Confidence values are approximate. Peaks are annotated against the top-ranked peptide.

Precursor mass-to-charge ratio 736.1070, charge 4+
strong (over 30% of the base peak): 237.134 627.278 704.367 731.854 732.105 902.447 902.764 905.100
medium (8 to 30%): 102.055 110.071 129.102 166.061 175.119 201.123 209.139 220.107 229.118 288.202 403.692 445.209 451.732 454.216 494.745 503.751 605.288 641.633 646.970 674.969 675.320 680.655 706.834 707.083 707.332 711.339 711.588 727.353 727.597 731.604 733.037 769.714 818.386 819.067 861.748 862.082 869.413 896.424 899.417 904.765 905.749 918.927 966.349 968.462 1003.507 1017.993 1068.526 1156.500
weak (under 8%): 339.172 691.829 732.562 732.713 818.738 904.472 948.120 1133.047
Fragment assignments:
102.055 → immonium E
110.071 → immonium H
129.102 → y1-H2O
201.123 → internal TV
209.139 → a2
237.134 → b2
339.172 → b6++
403.692 → b7++
445.209 → b8-H2O++
451.732 → y9++
454.216 → b8++
494.745 → b9-H2O++
503.751 → b9++
605.288 → y6
646.970 → b17+++
680.655 → b18+++
691.829 → y13++
711.339 → y26++++
711.588 → y26++++ 13C
731.604 → precursor-H2O++++
731.854 → precursor-NH3++++
732.105 → precursor-NH3++++ 13C
902.447 → y9
918.927 → y17++
948.120 → y26+++
968.462 → y18++
1003.507 → y10
1017.993 → y19++
1068.526 → y20++
1133.047 → y21++
Assignment: VHTTTHETVVTTHN[Deamidated]HNQTPSINASGEK - 55% or VHTTTHETVVTTHNHN[Deamidated]QTPSINASGEK - 25% or VHTTTHETVVTTHNHNQ[Deamidated]TPSINASGEK - 5%
The site of the modification is ambiguous.
Neutral mass: 2940.399 Da

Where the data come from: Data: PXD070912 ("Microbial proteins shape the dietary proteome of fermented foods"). The sample: material: tempeh; extract: SDS lysate, S-Trap tryptic peptides. Protein cleavage by trypsin. Instrument = Orbitrap Exploris 480; fragmentation = HCD.